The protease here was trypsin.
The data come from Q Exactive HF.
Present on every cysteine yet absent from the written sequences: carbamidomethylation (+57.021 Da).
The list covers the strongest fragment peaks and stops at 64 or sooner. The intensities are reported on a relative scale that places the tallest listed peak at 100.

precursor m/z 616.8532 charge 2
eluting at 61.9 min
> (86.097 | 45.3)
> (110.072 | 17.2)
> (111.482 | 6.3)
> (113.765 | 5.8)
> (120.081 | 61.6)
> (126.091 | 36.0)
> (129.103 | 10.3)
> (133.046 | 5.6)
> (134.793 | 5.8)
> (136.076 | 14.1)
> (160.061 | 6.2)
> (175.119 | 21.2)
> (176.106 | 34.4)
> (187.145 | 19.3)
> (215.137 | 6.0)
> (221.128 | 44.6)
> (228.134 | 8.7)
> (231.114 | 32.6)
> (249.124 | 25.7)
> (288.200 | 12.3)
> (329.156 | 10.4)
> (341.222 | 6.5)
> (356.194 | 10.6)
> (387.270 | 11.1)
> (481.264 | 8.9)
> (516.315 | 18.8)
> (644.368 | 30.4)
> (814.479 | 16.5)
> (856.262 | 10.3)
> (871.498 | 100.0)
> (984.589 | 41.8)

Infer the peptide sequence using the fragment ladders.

The neutral mass is 1231.692 Da for the 2+ precursor at m/z 616.8532.

The y series is read from the C-terminus and starts from water plus a proton (19.018):
y1 175.119: +156.101 = R
y2 288.200: +113.081 = L/I
y3 387.270: +99.070 = V
y4 516.315: +129.045 = E
y5 644.368: +128.053 = Q
y ion 814.479: +170.111 = possibly A + V, or G + L/I
y ion 871.498: +57.019 = G
y ion 984.589: +113.091 = L/I
Remainder from the last y ion to MH+: 248.11 = possibly F + T

Sequence with mass gaps: {248.11}LG{170.111}QEVLR. L stands for leucine or isoleucine, which have the same mass.

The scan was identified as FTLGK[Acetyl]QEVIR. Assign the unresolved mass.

- FT: calculated 248.116, observed 248.11
- K[Acetyl]: calculated 170.106, observed 170.111
Whole peptide: calculated 1231.692 Da, measured 1231.692.

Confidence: 99%
Matched peaks: {"immonium L/I": 86.097, "immonium F": 120.081, "immonium K(ac)-NH3": 126.091, "y1": 175.119, "int(TL-CO)": 187.145, "int(TL)": 215.137, "a2": 221.128, "int(GK[Acetyl])": 228.134, "b2-H2O": 231.114, "b2": 249.124, "y2": 288.200, "int(GK[Acetyl]Q)": 356.194, "y3": 387.270, "y4": 516.315, "y5": 644.368, "y6": 814.479, "y7": 871.498, "y8": 984.589}